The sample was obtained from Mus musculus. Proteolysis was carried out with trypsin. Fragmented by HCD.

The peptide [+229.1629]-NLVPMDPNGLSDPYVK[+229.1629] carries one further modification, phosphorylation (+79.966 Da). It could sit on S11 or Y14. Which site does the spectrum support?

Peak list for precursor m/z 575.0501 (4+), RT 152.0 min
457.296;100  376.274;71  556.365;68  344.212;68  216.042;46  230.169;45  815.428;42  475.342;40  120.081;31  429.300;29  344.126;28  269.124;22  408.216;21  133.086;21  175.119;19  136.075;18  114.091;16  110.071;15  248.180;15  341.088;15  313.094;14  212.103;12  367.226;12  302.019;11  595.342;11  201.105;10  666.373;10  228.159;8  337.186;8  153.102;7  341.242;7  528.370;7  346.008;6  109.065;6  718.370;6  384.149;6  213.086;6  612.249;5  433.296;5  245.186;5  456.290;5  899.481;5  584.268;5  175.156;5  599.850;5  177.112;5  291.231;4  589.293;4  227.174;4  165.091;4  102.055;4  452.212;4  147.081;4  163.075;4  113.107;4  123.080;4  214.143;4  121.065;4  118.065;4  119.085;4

Take y4++ at 408.216, y3+ at 718.370 and y4+ at 815.428: this evidence fits Y14 and not S11. Modified at Y14: [+229.1629]-NLVPMDPNGLSDPY[+79.9663]VK[+229.1629].

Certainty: 99%
Peak identities:
| m/z | ion |
|---|---|
| 457.296 | b2+ |
| 376.274 | y1+ |
| 556.365 | b3+ |
| 344.212 | b1+ |
| 216.042 | imm. Y(ph) |
| 230.169 | whole tag |
| 815.428 | y4+ |
| 475.342 | y2+ |
| 429.300 | a2+ |
| 344.126 | internal PMD |
| 269.124 | internal PNG |
| 408.216 | y4++ |
| 136.075 | imm. Y |
| 341.088 | internal PY[+79.9663] |
| 313.094 | internal PY[+79.9663]-CO |
| 212.103 | internal PN |
| 528.370 | a3+ |
| 718.370 | y3+ |
| 384.149 | internal DPNG |
| 213.086 | internal DP |
| 899.481 | b6+ |
| 584.268 | internal PNGLSD |